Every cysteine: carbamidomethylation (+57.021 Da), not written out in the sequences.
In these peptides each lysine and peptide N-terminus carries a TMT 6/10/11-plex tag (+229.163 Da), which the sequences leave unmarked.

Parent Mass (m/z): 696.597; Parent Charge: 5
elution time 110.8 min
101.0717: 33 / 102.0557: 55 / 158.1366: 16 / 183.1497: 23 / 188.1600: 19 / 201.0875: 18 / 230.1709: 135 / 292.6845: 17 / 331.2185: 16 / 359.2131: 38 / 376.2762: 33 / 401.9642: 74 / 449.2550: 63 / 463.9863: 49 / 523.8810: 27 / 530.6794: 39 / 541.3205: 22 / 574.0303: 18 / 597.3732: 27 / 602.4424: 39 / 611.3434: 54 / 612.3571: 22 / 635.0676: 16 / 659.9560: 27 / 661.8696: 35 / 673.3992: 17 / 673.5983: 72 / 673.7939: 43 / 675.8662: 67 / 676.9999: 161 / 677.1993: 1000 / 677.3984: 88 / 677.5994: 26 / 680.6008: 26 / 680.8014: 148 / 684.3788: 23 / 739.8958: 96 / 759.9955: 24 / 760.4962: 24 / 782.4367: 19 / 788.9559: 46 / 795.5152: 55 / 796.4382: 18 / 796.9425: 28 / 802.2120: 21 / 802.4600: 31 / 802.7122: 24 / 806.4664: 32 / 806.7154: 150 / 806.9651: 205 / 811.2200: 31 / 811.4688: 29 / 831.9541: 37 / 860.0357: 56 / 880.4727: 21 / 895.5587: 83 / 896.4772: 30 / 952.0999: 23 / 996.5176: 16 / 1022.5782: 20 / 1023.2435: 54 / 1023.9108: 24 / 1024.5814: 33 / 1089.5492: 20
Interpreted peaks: 101.0717 is imm. Q, 102.0557 is imm. E, 230.1709 is tag ion, 331.2185 is a(1)+, 359.2131 is b(1)+, 376.2762 is y(1)+, 401.9642 is y(4)+++, 449.2550 is b(6)-H3PO4++, 463.9863 is y(6)+++, 530.6794 is y(8)+++, 541.3205 is b(3)-H3PO4+, 597.3732 is y(10)+++, 602.4424 is y(4)++, 611.3434 is b(9)-H3PO4++, 612.3571 is b(4)-H3PO4+, 635.0676 is y(11)+++, 659.9560 is y(5)++, 675.8662 is b(10)-H3PO4++, 676.9999 is prec-H3PO4^5, 739.8958 is b(11)-H3PO4++, 759.9955 is y(7)++, 760.4962 is y(7)++ iso1, 795.5152 is y(8)++, 796.4382 is b(12)-H3PO4++, 796.9425 is b(12)-H3PO4++ iso1, 831.9541 is b(13)-H3PO4++, 860.0357 is y(9)++, 895.5587 is y(10)++, 896.4772 is b(14)-H3PO4++, 952.0999 is y(11)++, 996.5176 is b(16)-H3PO4++, 1089.5492 is b(18)-H3PO4++
Leading candidate: ELS(ph)AERPLNEQIAEAEADKIKK, high, 99%
Modifications: phosphorylation on S3; Elemental formula: C138[13C]16H261N34[15N]4O49P; Bond coverage: 10 of 21; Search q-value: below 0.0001

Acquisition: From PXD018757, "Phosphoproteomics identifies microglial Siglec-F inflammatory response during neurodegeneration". The sample was obtained from Mus musculus. The sample: method: TMT labelled, phosphopeptide enrichment, LC-MS/MS. Digestion was done with trypsin. Fragment ions were generated by HCD.